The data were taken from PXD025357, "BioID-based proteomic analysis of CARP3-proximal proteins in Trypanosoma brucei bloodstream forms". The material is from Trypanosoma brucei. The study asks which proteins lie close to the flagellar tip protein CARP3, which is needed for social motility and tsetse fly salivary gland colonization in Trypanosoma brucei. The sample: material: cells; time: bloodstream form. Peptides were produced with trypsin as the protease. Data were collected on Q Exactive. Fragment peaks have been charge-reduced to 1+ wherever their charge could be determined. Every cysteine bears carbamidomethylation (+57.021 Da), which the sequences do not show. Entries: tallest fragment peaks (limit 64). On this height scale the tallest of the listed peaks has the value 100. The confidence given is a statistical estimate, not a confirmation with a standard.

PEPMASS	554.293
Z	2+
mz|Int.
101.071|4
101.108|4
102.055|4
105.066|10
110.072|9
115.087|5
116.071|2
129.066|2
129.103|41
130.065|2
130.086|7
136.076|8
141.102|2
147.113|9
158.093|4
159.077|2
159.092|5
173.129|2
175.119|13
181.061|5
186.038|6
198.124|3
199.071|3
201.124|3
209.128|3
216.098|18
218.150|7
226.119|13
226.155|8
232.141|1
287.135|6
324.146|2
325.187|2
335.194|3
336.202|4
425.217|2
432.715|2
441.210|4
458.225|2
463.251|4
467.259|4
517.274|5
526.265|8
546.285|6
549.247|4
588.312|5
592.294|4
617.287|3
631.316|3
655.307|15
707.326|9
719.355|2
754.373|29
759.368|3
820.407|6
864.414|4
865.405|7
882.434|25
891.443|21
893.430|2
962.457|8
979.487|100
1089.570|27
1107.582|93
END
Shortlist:
1. KPQVETSYR (prob. 99%)
Modified residues: none
Chemical formula: C48H78N14O16
Monoisotopic mass: 1106.5720 Da
Cleavages seen: 7 of 8
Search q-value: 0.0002
Source protein: ribose-phosphate diphosphokinase (Tb11.02.0530, Q386K8)
Position in protein: 113-121
Organism: Trypanosoma brucei
Precursor neutral mass: 1106.571 Da
Order not fixed by the main ion series: S7-Y8
Fragment matches: 175.12 -> y1; 425.22 -> y3; 526.27 -> y4; 655.31 -> y5; 754.37 -> y6; 882.43 -> y7; 979.49 -> y8; 226.16 -> b2; 158.09 -> y1-NH3; 864.41 -> y7-H2O; 865.41 -> y7-NH3; 432.72 -> y7-H2O²⁺; 962.46 -> y8-NH3; 209.13 -> b2-NH3; 336.20 -> b3-H2O; 101.11 -> a1; 1107.58 -> prec; 325.19 -> int PQV; 458.23 -> int QVET; 101.07 -> imm(Q); 102.06 -> imm(E); 136.08 -> imm(Y)